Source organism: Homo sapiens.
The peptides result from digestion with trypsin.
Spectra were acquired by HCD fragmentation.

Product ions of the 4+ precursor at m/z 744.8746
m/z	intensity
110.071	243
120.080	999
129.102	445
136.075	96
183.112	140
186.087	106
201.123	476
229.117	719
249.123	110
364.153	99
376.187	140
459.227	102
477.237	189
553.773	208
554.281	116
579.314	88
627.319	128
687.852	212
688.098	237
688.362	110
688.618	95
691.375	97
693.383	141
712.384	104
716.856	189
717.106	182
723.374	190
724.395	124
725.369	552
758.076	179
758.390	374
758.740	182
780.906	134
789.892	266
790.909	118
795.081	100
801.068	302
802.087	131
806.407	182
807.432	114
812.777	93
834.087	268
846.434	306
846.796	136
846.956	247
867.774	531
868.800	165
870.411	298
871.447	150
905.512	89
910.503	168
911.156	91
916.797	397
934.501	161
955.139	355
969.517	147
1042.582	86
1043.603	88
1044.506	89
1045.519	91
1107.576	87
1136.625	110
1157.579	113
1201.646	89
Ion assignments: 723.374 (y7+), 870.411 (y8+), 553.773 (y10++), 725.369 (y13++), 789.892 (y14++), 846.434 (y15++), 801.068 (y21+++), 834.087 (y22+++), 867.774 (y23+++), 916.797 (y24+++), 687.852 (y24++++), 955.139 (y25+++), 229.117 (b2+), 376.187 (b3+), 477.237 (b4+), 716.856 (y13-NH3++), 459.227 (b4-H2O+), 1045.519 (b18-NH3++), 201.123 (a2+), 249.123 (int(FT)), 110.071 (imm. H), 120.080 (imm. F), 688.098 (y24++++ isotope)
Proposed peptide: LDFTVEHDSLKIEPVFHVM[Oxidation]GFSVTGR
Confidence: 0.99
Mods: oxidation on M19
Calculated monoisotopic mass: 2975.4851 Da
Precursor mass error: -5.3 ppm
Share of listed intensity explained: 56%
Measured neutral mass: 2975.469 Da
Residues whose order the peaks leave open: E6-K11, P14-F16, H17-V18, G20-R26